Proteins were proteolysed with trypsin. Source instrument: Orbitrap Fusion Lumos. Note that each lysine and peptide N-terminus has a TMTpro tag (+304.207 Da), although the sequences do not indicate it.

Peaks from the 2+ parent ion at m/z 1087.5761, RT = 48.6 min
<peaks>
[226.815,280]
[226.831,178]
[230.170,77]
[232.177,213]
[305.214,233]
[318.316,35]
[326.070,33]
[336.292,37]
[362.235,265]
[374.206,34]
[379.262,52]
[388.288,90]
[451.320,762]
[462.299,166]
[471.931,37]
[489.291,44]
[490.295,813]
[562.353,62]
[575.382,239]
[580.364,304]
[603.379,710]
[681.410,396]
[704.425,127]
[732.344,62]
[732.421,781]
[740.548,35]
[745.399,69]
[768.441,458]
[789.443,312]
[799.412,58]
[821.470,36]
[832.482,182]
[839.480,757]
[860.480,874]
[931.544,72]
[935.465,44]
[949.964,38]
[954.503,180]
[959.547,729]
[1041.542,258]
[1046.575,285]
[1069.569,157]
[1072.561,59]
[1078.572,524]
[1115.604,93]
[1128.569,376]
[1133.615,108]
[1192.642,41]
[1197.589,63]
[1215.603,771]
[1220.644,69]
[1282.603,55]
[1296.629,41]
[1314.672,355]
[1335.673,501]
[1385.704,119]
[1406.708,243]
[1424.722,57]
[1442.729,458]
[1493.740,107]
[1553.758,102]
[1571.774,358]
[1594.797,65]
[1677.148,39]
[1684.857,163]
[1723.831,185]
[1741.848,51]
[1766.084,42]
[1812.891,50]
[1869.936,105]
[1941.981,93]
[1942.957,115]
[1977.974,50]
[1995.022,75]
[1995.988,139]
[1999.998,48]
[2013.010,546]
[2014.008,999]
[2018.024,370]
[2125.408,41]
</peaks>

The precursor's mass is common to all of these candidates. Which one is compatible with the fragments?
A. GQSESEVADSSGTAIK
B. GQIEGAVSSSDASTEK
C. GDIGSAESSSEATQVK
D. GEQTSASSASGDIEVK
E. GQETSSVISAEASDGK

B, sequence GQIEGAVSSSDASTEK. For the b and y ions, the match counts are 7 for A, 29 for B, 4 for C, 4 for D and 6 for E.

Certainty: 99%
Peak annotations:
b6 860.48
b2 490.30
b4 732.42
y9 1215.60
y1 451.32
y5 839.48
b7 959.55
b3 603.38
p-H2O++ 1078.57
b11 1335.67
y4 768.44
y12 1442.73
y3 681.41
y8 1128.57
y13 1571.77
y10 1314.67
b5 789.44
y2 580.36
b8 1046.58
b1 362.24
y7 1041.54
b12 1406.71
a3 575.38
intact tag 305.21
b15 1723.83
a6 832.48
y6 954.50
a2 462.30
y14 1684.86
a4 704.43
y11 1385.70
b9 1133.62
b13 1493.74
y13-H2O 1553.76
b9-H2O 1115.60
b10 1220.64
b14 1594.80
y9-H2O 1197.59
y2-H2O 562.35
y12-H2O 1424.72
a10 1192.64
y5-H2O 821.47